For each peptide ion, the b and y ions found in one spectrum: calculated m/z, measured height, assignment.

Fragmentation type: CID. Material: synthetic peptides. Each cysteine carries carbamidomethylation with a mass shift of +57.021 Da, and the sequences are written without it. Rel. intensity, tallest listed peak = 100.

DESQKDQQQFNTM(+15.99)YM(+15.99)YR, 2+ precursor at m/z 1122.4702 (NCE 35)
332.109(1) <b3>
338.182(5) <y2>
460.167(4) <b4>
480.207(1) <b8^2>
485.218(8) <y3>
579.241(1) <y8^2>
588.262(7) <b5>
643.271(1) <y9^2>
648.281(19) <y4>
703.289(44) <b6>
725.316(1) <b12^2>
795.316(12) <y5>
831.348(19) <b7>
880.365(1) <b14^2>
892.890(28) <y13^2>
896.364(24) <y6>
956.919(9) <y14^2>
959.406(22) <b8>
1010.407(42) <y7>
1064.957(100) <y16^2>
1087.465(18) <b9>
1157.475(28) <y8>
1234.533(16) <b10>
1285.534(37) <y9>
1348.576(13) <b11>
1413.593(25) <y10>
1449.624(7) <b12>
1541.651(30) <y11>
1596.659(6) <b13>
1656.678(29) <y12>
1759.723(3) <b14>
1784.773(3) <y13>

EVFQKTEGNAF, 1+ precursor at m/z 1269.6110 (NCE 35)
376.187(1) <b3>
408.188(7) <y4>
504.245(1) <b4>
537.230(3) <y5>
638.278(1) <y6>
733.388(1) <b6>
862.430(1) <b7>
894.432(1) <y8>
919.452(1) <b8>
1033.495(100) <b9>
1041.500(1) <y9>
1104.532(34) <b10>
1140.568(1) <y10>

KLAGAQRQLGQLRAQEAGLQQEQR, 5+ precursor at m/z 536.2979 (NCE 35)
157.115(1) <b3^2>
175.119(4) <y1>
216.614(1) <y3^2>
221.145(1) <b5^2>
242.186(3) <b2>
242.485(3) <b7^3>
280.643(9) <y4^2>
285.172(1) <b8^3>
285.174(1) <b6^2>
303.178(20) <y2>
313.223(1) <b3>
322.866(1) <b9^3>
341.873(1) <b10^3>
344.672(24) <y5^2>
363.224(1) <b7^2>
370.245(2) <b4>
384.560(3) <b11^3>
401.214(5) <y6^2>
422.254(1) <b12^3>
427.254(1) <b8^2>
429.725(4) <y7^2>
432.220(41) <y3>
441.282(1) <b5>
465.244(2) <y8^2>
471.911(1) <y12^3>
474.288(2) <b13^3>
483.796(1) <b9^2>
509.606(1) <y13^3>
512.307(1) <b10^2>
540.653(4) <b15^3>
552.292(1) <y14^3>
560.279(100) <y4>
571.299(1) <y15^3>
576.336(1) <b11^2>
583.667(18) <b16^3>
607.346(28) <b17^3>
629.313(1) <y11^2>
632.878(1) <b12^2>
651.680(1) <y17^3>
688.337(37) <y5>
703.714(1) <y18^3>
707.363(99) <y12^2>
710.928(1) <b13^2>
725.442(1) <b7>
746.400(1) <y19^3>
746.447(1) <b14^2>
749.421(14) <b21^3>
763.905(1) <y13^2>
770.079(1) <y20^3>
792.435(1) <b22^3>
801.421(1) <y6>
810.476(1) <b15^2>
835.121(1) <b23^3>
850.460(1) <y23^3>
856.445(1) <y15^2>
858.443(2) <y7>
874.998(3) <b16^2>
910.516(1) <b17^2>
929.480(1) <y8>
939.027(18) <b18^2>
966.584(1) <b9>
995.569(2) <b19^2>
1023.606(1) <b10>
1059.598(1) <b20^2>

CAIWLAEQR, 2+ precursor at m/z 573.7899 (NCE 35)
175.119(2) <y1>
232.075(19) <b2>
252.132(1) <y4^2>
303.178(15) <y2>
308.674(1) <y5^2>
345.159(64) <b3>
401.714(1) <y6^2>
432.220(22) <y3>
458.256(4) <y7^2>
503.257(55) <y4>
531.238(24) <b4>
616.341(54) <y5>
644.323(25) <b5>
715.360(14) <b6>
802.421(100) <y6>
844.402(8) <b7>
915.505(34) <y7>
972.461(4) <b8>
986.542(1) <y8>

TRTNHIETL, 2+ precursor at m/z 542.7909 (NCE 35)
233.150(11) <y2>
237.127(1) <b4^2>
258.156(1) <b2>
305.656(14) <b5^2>
359.204(1) <b3>
362.192(26) <y3>
362.198(26) <b6^2>
414.217(1) <y7^2>
426.720(100) <b7^2>
473.247(5) <b4>
475.276(2) <y4>
477.244(73) <b8^2>
492.267(1) <y8^2>
610.306(35) <b5>
612.335(3) <y5>
723.390(44) <b6>
726.378(1) <y6>
827.426(2) <y7>
852.432(21) <b7>
953.480(1) <b8>
983.527(1) <y8>